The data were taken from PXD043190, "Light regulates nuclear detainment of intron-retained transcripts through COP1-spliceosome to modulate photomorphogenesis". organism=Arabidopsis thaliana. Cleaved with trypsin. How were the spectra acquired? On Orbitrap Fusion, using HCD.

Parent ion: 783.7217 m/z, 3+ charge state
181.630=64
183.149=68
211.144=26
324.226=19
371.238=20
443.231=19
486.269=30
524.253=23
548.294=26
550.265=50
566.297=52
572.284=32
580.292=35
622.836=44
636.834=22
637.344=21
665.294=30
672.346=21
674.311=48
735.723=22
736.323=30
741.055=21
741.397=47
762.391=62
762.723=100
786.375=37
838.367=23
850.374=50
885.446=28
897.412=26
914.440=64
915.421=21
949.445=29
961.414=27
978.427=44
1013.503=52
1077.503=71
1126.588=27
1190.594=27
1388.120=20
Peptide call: LSSRDDM[+15.9949]KPIIVQNADDIM[+15.9949]R
ID confidence: strong, 90%
Bond coverage: 9 of 19 | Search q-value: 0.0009 | Measured neutral mass: 2348.143 Da
Peaks accounted for: {"324.226": "internal PII", "371.238": "y3-CH4SO", "486.269": "y4-CH4SO", "550.265": "y4", "580.292": "b10(2+)", "636.834": "b11(2+)", "665.294": "y5", "674.311": "b6", "736.323": "y6", "741.397": "b13-H2O(2+)", "762.391": "parent-CH4SO(3+)", "762.723": "parent-CH4SO(3+) isotope", "786.375": "y7-CH4SO", "850.374": "y7", "885.446": "b8-CH4SO", "949.445": "b8", "961.414": "y8-NH3", "978.427": "y8", "1013.503": "y9-CH4SO", "1077.503": "y9", "1126.588": "y10-CH4SO", "1190.594": "y10"}